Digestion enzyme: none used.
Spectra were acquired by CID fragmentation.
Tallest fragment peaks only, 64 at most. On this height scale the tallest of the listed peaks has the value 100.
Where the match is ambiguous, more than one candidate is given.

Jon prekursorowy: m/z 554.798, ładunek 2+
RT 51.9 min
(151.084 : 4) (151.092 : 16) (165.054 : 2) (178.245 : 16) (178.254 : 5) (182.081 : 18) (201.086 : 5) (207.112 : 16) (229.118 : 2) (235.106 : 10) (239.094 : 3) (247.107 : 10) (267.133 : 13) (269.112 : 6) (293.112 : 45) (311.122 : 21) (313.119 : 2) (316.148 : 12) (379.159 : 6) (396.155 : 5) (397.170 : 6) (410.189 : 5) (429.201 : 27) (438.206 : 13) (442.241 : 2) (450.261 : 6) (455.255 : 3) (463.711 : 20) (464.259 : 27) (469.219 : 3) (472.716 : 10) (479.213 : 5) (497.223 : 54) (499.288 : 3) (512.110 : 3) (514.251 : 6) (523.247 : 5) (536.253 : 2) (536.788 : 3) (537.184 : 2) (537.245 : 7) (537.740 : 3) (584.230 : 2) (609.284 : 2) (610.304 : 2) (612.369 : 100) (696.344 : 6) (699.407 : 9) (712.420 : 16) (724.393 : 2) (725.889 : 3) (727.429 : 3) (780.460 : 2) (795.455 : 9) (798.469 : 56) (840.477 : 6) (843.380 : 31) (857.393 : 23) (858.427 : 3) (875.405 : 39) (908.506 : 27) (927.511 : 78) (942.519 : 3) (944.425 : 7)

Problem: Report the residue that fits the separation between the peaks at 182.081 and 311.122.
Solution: A residue mass of 129.043, that of glutamate (E), matches the observed gap of 129.041.

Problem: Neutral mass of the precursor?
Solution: A neutral mass of 1107.581 Da follows from (m/z − 1.00728) × 2.

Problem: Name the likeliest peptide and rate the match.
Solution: AEGKLISVEY
Confidence: 99%
Other contenders: none

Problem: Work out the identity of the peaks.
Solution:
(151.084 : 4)[unassigned] (151.092 : 16)[unassigned] (165.054 : 2)[unassigned] (178.245 : 16)[unassigned] (178.254 : 5)[unassigned] (182.081 : 18)[y1+] (201.086 : 5)[b2+] (207.112 : 16)[unassigned] (229.118 : 2)[int. VE] (235.106 : 10)[unassigned] (239.094 : 3)[unassigned] (247.107 : 10)[unassigned] (267.133 : 13)[unassigned] (269.112 : 6)[unassigned] (293.112 : 45)[y2-H2O+] (311.122 : 21)[y2+] (313.119 : 2)[unassigned] (316.148 : 12)[int. SVE] (379.159 : 6)[unassigned] (396.155 : 5)[unassigned] (397.170 : 6)[unassigned] (410.189 : 5)[y3+] (429.201 : 27)[unassigned] (438.206 : 13)[unassigned] (442.241 : 2)[unassigned] (450.261 : 6)[unassigned] (455.255 : 3)[b9-H2O++] (463.711 : 20)[unassigned] (464.259 : 27)[b9++] (469.219 : 3)[unassigned] (472.716 : 10)[unassigned] (479.213 : 5)[y4-H2O+] (497.223 : 54)[y4+] (499.288 : 3)[b5+] (512.110 : 3)[unassigned] (514.251 : 6)[unassigned] (523.247 : 5)[unassigned] (536.253 : 2)[unassigned] (536.788 : 3)[unassigned] (537.184 : 2)[unassigned] (537.245 : 7)[unassigned] (537.740 : 3)[unassigned] (584.230 : 2)[unassigned] (609.284 : 2)[unassigned] (610.304 : 2)[y5+] (612.369 : 100)[b6+] (696.344 : 6)[unassigned] (699.407 : 9)[b7+] (712.420 : 16)[unassigned] (724.393 : 2)[unassigned] (725.889 : 3)[unassigned] (727.429 : 3)[unassigned] (780.460 : 2)[b8-H2O+] (795.455 : 9)[unassigned] (798.469 : 56)[b8+] (840.477 : 6)[unassigned] (843.380 : 31)[unassigned] (857.393 : 23)[unassigned] (858.427 : 3)[unassigned] (875.405 : 39)[unassigned] (908.506 : 27)[y8+] (927.511 : 78)[b9+] (942.519 : 3)[unassigned] (944.425 : 7)[unassigned]
Apparently also in the isolation window: AYPHNLM(ox)TF (2+, m/z 555.26): b2+ = 235.11 | y2+ = 267.13 | b4+ = 469.22 | b6+ = 696.34 | b7+ = 843.38 | y7+ = 875.41 | b8+ = 944.43